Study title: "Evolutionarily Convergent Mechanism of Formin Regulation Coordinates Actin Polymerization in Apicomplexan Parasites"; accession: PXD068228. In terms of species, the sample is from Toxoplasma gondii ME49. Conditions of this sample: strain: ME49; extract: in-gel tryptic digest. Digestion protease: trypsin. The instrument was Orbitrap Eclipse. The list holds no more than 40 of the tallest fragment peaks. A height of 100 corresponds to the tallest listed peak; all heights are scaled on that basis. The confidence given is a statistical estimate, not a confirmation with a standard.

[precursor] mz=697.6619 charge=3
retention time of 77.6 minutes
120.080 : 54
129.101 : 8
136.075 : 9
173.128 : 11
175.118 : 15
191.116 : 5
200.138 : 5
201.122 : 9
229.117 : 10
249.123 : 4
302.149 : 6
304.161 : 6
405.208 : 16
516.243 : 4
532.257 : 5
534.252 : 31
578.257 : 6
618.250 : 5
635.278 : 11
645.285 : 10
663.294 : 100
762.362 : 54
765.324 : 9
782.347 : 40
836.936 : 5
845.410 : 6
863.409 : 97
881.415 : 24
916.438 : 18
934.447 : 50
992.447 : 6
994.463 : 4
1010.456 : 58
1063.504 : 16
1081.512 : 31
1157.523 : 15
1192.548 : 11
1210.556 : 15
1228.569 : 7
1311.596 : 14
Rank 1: DKGNYGFVEFATVEETER
Certainty: confident, 98%
Other possibilities: none found
Mods: none | Error: +2.2 ppm | Cleavages seen: 13 of 17 | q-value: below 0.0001 | Measured neutral mass: 2089.964 Da | Stretches of unproven order: D1-Y5
Interpreted peaks: y1 = 175.118; y2 = 304.161; y3 = 405.208; y4 = 534.252; y5 = 663.294; y6 = 762.362; y7 = 863.409; y8 = 934.447; y9 = 1081.512; y10 = 1210.556; b5 = 578.257; b6 = 635.278; b7 = 782.347; b8 = 881.415; b9 = 1010.456; b10 = 1157.523; b11 = 1228.569; y4-H2O = 516.243; y5-H2O = 645.285; y8-H2O = 916.438; y9-H2O = 1063.504; y9-H2O(2+) = 532.257; y10-H2O = 1192.548; b6-NH3 = 618.250; b7-NH3 = 765.324; b9-H2O = 992.447; b12-H2O = 1311.596; int. TV-CO = 173.128; int. TV = 201.122; int. VE = 229.117; imm. F = 120.080; imm. Y = 136.075